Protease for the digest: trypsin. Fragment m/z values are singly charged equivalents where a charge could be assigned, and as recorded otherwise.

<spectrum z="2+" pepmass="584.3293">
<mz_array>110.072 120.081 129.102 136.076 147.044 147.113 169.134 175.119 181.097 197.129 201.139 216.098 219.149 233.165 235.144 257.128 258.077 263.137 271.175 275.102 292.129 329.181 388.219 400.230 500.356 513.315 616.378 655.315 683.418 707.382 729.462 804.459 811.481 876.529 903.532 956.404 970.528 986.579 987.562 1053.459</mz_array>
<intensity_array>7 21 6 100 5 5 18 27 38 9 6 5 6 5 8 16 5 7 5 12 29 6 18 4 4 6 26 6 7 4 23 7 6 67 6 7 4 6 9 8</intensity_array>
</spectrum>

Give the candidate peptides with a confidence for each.
YQFISQILR, firm

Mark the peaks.
120.081 (imm F) | 136.076 (imm Y) | 175.119 (y1) | 216.098 (internal-SQ) | 271.175 (y2-17) | 275.102 (b2-17) | 292.129 (b2) | 329.181 (internal-ISQ) | 616.378 (y5) | 729.462 (y6) | 876.529 (y7) | 986.579 (y8-18) | 987.562 (y8-17)

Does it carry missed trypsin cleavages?
No.